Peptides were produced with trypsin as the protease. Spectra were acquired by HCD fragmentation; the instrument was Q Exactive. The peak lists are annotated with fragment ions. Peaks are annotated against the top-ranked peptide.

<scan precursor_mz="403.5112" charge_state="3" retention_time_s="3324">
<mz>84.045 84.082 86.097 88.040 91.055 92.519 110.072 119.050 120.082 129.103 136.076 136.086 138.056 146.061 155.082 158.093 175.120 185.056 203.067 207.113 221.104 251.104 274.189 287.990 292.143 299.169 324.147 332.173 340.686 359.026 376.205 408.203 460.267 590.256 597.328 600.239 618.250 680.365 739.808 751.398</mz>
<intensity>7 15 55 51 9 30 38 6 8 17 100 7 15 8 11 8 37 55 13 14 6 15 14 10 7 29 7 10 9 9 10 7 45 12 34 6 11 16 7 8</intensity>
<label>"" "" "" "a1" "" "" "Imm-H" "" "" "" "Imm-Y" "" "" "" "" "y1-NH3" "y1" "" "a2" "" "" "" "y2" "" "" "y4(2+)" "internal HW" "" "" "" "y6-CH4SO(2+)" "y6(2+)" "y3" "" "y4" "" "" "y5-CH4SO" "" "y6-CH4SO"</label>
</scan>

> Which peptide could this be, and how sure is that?
DDYAM(ox)HWVR
Match probability: 99%